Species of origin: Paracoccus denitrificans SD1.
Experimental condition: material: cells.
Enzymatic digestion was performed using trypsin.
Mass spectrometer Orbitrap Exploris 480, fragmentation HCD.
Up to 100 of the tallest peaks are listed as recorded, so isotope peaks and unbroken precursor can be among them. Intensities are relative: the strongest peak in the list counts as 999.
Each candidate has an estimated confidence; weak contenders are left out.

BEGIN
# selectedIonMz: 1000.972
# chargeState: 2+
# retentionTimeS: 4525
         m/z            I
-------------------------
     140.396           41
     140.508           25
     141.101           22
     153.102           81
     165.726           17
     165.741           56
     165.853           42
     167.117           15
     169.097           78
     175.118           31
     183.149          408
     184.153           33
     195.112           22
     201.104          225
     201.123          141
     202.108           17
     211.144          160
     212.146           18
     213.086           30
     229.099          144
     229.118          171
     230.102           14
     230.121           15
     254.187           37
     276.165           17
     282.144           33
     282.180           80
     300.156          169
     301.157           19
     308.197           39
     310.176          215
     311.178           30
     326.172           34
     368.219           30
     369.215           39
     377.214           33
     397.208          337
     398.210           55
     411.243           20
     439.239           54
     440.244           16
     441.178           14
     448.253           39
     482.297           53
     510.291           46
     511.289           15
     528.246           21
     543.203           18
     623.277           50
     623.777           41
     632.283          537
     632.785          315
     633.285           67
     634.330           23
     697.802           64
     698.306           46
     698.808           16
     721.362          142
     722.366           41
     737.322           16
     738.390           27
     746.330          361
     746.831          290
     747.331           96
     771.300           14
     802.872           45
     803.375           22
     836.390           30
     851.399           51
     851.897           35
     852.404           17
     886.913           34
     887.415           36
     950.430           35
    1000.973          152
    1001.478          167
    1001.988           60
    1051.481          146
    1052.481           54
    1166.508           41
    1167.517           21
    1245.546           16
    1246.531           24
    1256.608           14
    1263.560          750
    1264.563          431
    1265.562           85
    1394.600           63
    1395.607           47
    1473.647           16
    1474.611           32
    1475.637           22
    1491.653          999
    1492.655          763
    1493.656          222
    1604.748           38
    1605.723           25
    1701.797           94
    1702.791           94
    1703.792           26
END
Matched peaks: 175.118 -> y1 +R | 276.165 -> y2 +T | 377.214 -> y3 +T | 448.253 -> y4 +A | 634.330 -> y5 +W | 721.362 -> y6 +S | 836.390 -> y7 +D | 950.430 -> y8 +N | 1051.481 -> y9 +T | 1166.508 -> y10 +D | 1263.560 -> y11 +P | 632.283 -> y11++ | 1394.600 -> y12 +M | 697.802 -> y12++ | 1491.653 -> y13 +P | 746.330 -> y13++ | 1604.748 -> y14 +I | 802.872 -> y14++ | 1701.797 -> y15 +P | 851.399 -> y15++ | 886.913 -> y16++ +A | 229.118 -> b2 +DI | 300.156 -> b3 +A | 397.208 -> b4 +P | 510.291 -> b5 +I | 738.390 -> b7 +PM | 1245.546 -> y11-H2O | 1246.531 -> y11-NH3 | 623.277 -> y11-H2O++ | 1473.647 -> y13-H2O | 737.322 -> y13-H2O++ | 282.144 -> b3-H2O | 201.123 -> a2 | 369.215 -> a4 | 482.297 -> a5 | 1000.973 -> prec++ | 141.101 -> internal AP-CO | 169.097 -> internal AP | 183.149 -> internal PI-CO | 201.104 -> internal PM-CO | 211.144 -> internal PI | 213.086 -> internal PD | 229.099 -> internal PM | 282.180 -> internal IAP | 308.197 -> internal PIP | 439.239 -> internal PIPM | 441.178 -> internal PMPD | 543.203 -> internal PDTND | 184.153 -> internal PI-CO M+1 | 202.108 -> internal PM-CO M+1 | 212.146 -> internal PI M+1 | 230.102 -> internal PM M+1 | 230.121 -> b2 M+1 | 301.157 -> b3 M+1 | 398.210 -> b4 M+1 | 440.244 -> internal PIPM M+1 | 623.777 -> y11-H2O++ M+1 | 632.785 -> y11++ M+1 | 633.285 -> y11++ M+2 | 698.306 -> y12++ M+1 | 698.808 -> y12++ M+2 | 722.366 -> y6 M+1 | 746.831 -> y13++ M+1 | 747.331 -> y13++ M+2 | 803.375 -> y14++ M+1 | 851.897 -> y15++ M+1 | 852.404 -> y15++ M+2 | 887.415 -> y16++ M+1 | 1001.478 -> prec++ M+1 | 1001.988 -> prec++ M+2 | 1052.481 -> y9 M+1 | 1167.517 -> y10 M+1 | 1264.563 -> y11 M+1 | 1265.562 -> y11 M+2 | 1395.607 -> y12 M+1 | 1492.655 -> y13 M+1 | 1493.656 -> y13 M+2 | 1702.791 -> y15 M+1 | 1703.792 -> y15 M+2
Sequence: DIAPIPMPDTNDSWATTR, 99%
Mods: none
Calculated monoisotopic mass: 1999.9309 Da
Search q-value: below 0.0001
Protein's organism: Paracoccus denitrificans
Precursor neutral mass: 1999.929 Da
Residues the ladder does not order: D1-I2